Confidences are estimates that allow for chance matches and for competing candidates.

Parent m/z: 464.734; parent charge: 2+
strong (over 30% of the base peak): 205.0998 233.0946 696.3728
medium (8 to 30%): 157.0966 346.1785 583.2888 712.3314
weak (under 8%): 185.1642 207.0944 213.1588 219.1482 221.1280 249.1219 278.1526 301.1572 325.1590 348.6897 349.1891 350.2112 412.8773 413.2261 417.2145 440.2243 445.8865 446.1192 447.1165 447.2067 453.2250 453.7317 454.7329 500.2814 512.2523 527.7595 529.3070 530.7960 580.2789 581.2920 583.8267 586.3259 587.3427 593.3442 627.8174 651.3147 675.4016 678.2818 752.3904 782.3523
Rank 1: TMIAYAMK (0.99)
PTMs: none | Elemental formula: C41H69N9O11S2 | Matched intensity: 65% | Bond coverage: 6 of 7
What each peak is: 205.0998 -> a2, 233.0946 -> b2, 278.1526 -> y2, 346.1785 -> b3, 348.6897 -> y6^2, 349.1891 -> y3, 417.2145 -> b4, 512.2523 -> y4, 580.2789 -> b5, 583.2888 -> y5, 651.3147 -> b6, 696.3728 -> y6, 782.3523 -> b7

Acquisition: Protease: trypsin. Mass spectrometer: LTQ Orbitrap Velos. Fragmentation method: CID.